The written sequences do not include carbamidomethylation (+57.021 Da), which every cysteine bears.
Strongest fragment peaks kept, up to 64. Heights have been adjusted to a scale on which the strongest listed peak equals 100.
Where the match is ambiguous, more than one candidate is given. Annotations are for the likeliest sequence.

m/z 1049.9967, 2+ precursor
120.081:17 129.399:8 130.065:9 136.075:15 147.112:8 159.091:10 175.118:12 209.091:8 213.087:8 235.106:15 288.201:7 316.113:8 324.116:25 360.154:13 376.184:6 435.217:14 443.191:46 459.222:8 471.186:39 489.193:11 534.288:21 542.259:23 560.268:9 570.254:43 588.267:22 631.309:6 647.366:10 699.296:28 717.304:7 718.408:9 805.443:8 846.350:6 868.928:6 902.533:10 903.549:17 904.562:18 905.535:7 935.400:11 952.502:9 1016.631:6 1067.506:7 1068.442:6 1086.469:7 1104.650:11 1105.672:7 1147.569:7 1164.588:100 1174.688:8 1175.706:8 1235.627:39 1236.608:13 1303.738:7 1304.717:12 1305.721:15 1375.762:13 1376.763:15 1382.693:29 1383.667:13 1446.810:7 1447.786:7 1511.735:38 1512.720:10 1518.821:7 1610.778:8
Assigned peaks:
| m/z | ion |
|---|---|
| 147.112 | y1 +K |
| 435.217 | y4 +NSS |
| 534.288 | y5 +V |
| 647.366 | y6 +I |
| 718.408 | y7 +A |
| 805.443 | y8 +S |
| 952.502 | y9 +F |
| 1164.588 | y11 +PD |
| 1235.627 | y12 +A |
| 1382.693 | y13 +F |
| 1511.735 | y14 +E |
| 1610.778 | y15 +V |
| 489.193 | b4 |
| 588.267 | b5 +V |
| 717.304 | b6 +E |
| 935.400 | b8 +FA |
| 1147.569 | y11-NH3 |
| 209.091 | b2-H2O |
| 324.116 | b3-H2O |
| 471.186 | b4-H2O |
| 570.254 | b5-H2O |
| 699.296 | b6-H2O |
| 560.268 | a5 |
| 213.087 | internal PD |
| 235.106 | internal FS |
| 360.154 | internal PDF |
| 376.184 | internal FVE |
| 459.222 | internal PDFV |
| 631.309 | internal PDFSAI |
| 120.081 | F immonium |
Candidate: EPDFVEFAPDFSAIVNSSK
Probability correct: 0.90
Not ruled out: none in contention
Monoisotopic mass: 2097.9895 Da
Explained intensity: 60%
Cleavages seen: 12 of 18
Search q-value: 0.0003
Source protein: Nudix hydrolase domain-containing protein (AXG93_3102s1020, A0A176WB02)
Residues: 252-270
Protein's organism: Marchantia polymorpha

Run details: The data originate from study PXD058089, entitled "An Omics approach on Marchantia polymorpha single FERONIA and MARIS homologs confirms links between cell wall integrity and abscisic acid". Sample source (organism): Marchantia polymorpha. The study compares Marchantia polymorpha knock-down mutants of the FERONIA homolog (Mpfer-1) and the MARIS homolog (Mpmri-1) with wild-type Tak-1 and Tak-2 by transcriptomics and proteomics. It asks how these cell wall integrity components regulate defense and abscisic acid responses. The sample: run type: fraction series; material: thallus with rhizoids; pooled conditions: Tak-1, Tak-2, Mpfer-1, Mpmri-1; extract: strong cation exchange fractionation; fraction: SCX fraction 5. Digestion of the proteins employed trypsin. Fragmentation: HCD; instrument: Q Exactive Plus.